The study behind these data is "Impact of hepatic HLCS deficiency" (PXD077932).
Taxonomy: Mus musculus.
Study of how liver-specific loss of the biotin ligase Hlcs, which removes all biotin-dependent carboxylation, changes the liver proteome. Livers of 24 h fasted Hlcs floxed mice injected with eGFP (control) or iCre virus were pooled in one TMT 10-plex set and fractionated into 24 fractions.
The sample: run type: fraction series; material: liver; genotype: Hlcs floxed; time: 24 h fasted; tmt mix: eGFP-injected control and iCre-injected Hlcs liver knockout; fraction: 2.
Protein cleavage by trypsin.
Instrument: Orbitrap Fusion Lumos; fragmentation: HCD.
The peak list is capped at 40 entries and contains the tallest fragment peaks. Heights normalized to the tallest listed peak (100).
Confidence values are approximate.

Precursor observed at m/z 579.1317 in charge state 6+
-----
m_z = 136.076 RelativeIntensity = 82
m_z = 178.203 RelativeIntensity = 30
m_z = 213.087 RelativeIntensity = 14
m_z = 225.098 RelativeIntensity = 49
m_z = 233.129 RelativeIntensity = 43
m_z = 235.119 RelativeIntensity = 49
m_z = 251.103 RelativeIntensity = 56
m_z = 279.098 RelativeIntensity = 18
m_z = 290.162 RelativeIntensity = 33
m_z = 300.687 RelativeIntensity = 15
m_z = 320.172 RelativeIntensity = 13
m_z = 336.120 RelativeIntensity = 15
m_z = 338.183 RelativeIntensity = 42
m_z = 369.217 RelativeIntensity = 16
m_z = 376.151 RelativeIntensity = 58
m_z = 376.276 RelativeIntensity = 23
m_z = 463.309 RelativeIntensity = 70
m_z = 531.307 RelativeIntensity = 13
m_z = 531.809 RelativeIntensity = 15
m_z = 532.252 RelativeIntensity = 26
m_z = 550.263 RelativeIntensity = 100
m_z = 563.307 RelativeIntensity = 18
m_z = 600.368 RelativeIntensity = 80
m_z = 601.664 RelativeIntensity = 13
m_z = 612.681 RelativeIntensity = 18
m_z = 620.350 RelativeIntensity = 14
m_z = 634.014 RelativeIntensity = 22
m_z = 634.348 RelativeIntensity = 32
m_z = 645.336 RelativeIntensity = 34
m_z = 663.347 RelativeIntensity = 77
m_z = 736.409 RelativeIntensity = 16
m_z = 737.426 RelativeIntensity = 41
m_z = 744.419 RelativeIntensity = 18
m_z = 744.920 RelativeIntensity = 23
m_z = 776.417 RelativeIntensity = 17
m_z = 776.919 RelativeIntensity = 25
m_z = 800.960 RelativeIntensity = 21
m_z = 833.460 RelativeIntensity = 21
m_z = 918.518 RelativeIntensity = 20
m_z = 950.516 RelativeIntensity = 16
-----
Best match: HSLPDLPYDYGALEPHINAQIM(+15.99)QLHHSK(+229.16) (fairly high)
Molecular formula: C153[13C]4H238N41[15N]O45S
Theoretical neutral mass: 3468.7451 Da
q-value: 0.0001
Protein match: Superoxide dismutase [Mn], mitochondrial (Sod2, P09671)
Measured neutral mass: 3468.747 Da
Assigned peaks:
-----
m_z = 136.076 RelativeIntensity = 82 annotation = Imm-Y
m_z = 178.203 RelativeIntensity = 30 annotation = unassigned
m_z = 213.087 RelativeIntensity = 14 annotation = internal PD
m_z = 225.098 RelativeIntensity = 49 annotation = b2
m_z = 233.129 RelativeIntensity = 43 annotation = unassigned
m_z = 235.119 RelativeIntensity = 49 annotation = internal PH
m_z = 251.103 RelativeIntensity = 56 annotation = internal YD-CO
m_z = 279.098 RelativeIntensity = 18 annotation = internal YD
m_z = 290.162 RelativeIntensity = 33 annotation = unassigned
m_z = 300.687 RelativeIntensity = 15 annotation = y3 2+
m_z = 320.172 RelativeIntensity = 13 annotation = b3-H2O
m_z = 336.120 RelativeIntensity = 15 annotation = internal DYG
m_z = 338.183 RelativeIntensity = 42 annotation = b3
m_z = 369.217 RelativeIntensity = 16 annotation = y4 2+
m_z = 376.151 RelativeIntensity = 58 annotation = internal PYD
m_z = 376.276 RelativeIntensity = 23 annotation = y1
m_z = 463.309 RelativeIntensity = 70 annotation = y2
m_z = 531.307 RelativeIntensity = 13 annotation = y7-CH4SO 2+
m_z = 531.809 RelativeIntensity = 15 annotation = y7-CH4SO 2+ M+1
m_z = 532.252 RelativeIntensity = 26 annotation = b5-H2O
m_z = 550.263 RelativeIntensity = 100 annotation = b5
m_z = 563.307 RelativeIntensity = 18 annotation = y7 2+
m_z = 600.368 RelativeIntensity = 80 annotation = y3
m_z = 601.664 RelativeIntensity = 13 annotation = unassigned
m_z = 612.681 RelativeIntensity = 18 annotation = unassigned
m_z = 620.350 RelativeIntensity = 14 annotation = unassigned
m_z = 634.014 RelativeIntensity = 22 annotation = unassigned
m_z = 634.348 RelativeIntensity = 32 annotation = unassigned
m_z = 645.336 RelativeIntensity = 34 annotation = b6-H2O
m_z = 663.347 RelativeIntensity = 77 annotation = b6
m_z = 736.409 RelativeIntensity = 16 annotation = unassigned
m_z = 737.426 RelativeIntensity = 41 annotation = y4
m_z = 744.419 RelativeIntensity = 18 annotation = y11-CH4SO 2+
m_z = 744.920 RelativeIntensity = 23 annotation = y11-CH4SO 2+ M+1
m_z = 776.417 RelativeIntensity = 17 annotation = y11 2+
m_z = 776.919 RelativeIntensity = 25 annotation = y11 2+ M+1
m_z = 800.960 RelativeIntensity = 21 annotation = unassigned
m_z = 833.460 RelativeIntensity = 21 annotation = unassigned
m_z = 918.518 RelativeIntensity = 20 annotation = unassigned
m_z = 950.516 RelativeIntensity = 16 annotation = unassigned
-----